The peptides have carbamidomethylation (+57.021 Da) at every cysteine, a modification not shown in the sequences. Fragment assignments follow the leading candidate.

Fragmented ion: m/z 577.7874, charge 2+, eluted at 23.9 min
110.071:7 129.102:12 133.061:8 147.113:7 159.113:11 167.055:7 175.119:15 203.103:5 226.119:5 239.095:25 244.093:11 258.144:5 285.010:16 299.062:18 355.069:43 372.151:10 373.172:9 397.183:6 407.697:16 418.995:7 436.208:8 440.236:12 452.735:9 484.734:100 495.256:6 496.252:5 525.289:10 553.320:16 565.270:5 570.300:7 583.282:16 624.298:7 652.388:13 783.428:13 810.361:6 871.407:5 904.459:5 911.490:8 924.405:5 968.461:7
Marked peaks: 553.320 -> y5, 175.119 -> y1, 783.428 -> y7, 652.388 -> y6, 440.236 -> y4, 244.093 -> b2, 372.151 -> b3, 911.490 -> y8, 110.071 -> immonium H
Putative peptide: DQQMVIAGHR
Reliability: 0.90
Molecular formula: C47H79N17O15S
Calculated mass: 1153.5662 Da
Precursor error: -5.2 ppm
Explained intensity: 21%
Cleavages seen: 6 of 9
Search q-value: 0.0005
Species: Phaffia rhodozyma
Measured neutral mass: 1153.560 Da
Likely interfering peptide: TSAHVSPQNGEESNFK (3+), giving 147.113 -> y1, 397.183 -> b4, 495.256 -> y4, 496.252 -> b5, 583.282 -> b6, 624.298 -> y5, 810.361 -> y7, 924.405 -> y8

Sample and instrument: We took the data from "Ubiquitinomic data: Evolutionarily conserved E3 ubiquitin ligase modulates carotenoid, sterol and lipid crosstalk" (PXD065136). The sample analysed here came from Phaffia rhodozyma. Proteins were subjected to digestion with trypsin. Fragmentation was carried out by HCD, with Q Exactive HF-X as the instrument.